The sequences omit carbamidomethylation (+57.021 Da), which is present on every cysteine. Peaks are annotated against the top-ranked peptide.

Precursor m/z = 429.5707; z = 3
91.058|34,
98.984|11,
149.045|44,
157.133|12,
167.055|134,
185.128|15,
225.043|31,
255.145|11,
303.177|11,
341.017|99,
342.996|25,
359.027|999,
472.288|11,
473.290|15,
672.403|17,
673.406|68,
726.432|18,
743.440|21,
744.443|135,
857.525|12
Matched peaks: 303.177: y3
Peptide matches:
1. LREWANTLAGR | 60%
2. anything else | 40%
Measured neutral mass: 1285.690 Da

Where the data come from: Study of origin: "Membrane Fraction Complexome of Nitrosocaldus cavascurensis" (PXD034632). Organism(s): Candidatus Nitrosocaldus cavascurensis. The sample: material: cell membrane fraction; medium: freshwater medium with 1 mM ammonium chloride and 1 mM pyruvate; setting: bioreactor batch culture at 68 °C, pH 7.0; extract: n-dodecyl-beta-D-maltoside solubilized membrane proteins, blue-native PAGE gel bands. The digest was prepared with trypsin. Acquired on Q Exactive HF. Fragment m/z values are singly charged equivalents where a charge could be assigned, and as recorded otherwise.